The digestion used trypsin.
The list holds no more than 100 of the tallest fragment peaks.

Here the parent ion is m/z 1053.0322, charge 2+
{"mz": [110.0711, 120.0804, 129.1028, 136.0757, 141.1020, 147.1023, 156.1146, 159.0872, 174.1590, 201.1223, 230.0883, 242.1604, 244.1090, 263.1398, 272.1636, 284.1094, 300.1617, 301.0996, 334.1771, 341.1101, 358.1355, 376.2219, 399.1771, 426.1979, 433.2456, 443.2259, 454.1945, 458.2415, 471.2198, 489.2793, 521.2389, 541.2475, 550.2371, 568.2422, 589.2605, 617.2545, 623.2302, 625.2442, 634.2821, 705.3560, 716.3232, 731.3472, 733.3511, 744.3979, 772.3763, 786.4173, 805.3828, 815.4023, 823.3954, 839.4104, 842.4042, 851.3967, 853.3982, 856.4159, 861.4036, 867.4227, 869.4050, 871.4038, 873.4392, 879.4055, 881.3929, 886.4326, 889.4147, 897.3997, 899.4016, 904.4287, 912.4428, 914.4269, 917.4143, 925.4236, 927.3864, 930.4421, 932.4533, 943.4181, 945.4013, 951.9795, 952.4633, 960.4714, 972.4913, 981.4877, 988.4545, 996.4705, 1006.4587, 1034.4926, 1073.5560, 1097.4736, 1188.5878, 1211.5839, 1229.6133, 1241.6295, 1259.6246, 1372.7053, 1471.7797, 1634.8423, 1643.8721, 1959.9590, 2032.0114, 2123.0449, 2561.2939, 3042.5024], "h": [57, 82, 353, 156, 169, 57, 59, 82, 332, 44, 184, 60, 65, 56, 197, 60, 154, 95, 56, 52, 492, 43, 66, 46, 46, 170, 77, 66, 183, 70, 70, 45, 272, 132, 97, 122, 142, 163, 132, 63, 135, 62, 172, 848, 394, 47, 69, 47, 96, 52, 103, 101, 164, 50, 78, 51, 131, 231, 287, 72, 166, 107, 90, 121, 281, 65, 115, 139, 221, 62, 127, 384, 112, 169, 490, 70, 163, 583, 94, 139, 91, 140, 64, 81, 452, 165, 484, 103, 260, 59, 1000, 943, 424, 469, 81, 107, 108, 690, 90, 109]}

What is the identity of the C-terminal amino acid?
R = arginine.

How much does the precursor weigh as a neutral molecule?
It comes to 2104.050 Da, via (m/z − 1.00728) × 2.

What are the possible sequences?
  NDAGIYVIADLSEPSASINR 99%

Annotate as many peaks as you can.
136.0757 -> imm Y | 201.1223 -> LS internal | 263.1398 -> YV internal | 334.1771 -> GIY internal | 341.1101 -> b4-NH3 | 358.1355 -> b4 | 376.2219 -> IYV internal | 433.2456 -> GIYV internal | 443.2259 -> a5 | 454.1945 -> b5-NH3 | 471.2198 -> b5 | 489.2793 -> y4 | 617.2545 -> b6-NH3 | 634.2821 -> b6 | 705.3560 -> a7 | 716.3232 -> b7-NH3 | 733.3511 -> b7 | 744.3979 -> y7 | 856.4159 -> y8-NH3 | 873.4392 -> y8 | 960.4714 -> y9 | 1073.5560 -> y10 | 1188.5878 -> y11 | 1259.6246 -> y12 | 1372.7053 -> y13 | 1471.7797 -> y14 | 1634.8423 -> y15

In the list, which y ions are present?
y4, y7, y8, y9, y10, y11, y12, y13, y14 and y15.

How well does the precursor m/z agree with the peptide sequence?
Compared with the calculated m/z (1053.0291), the error amounts to +2.9 ppm.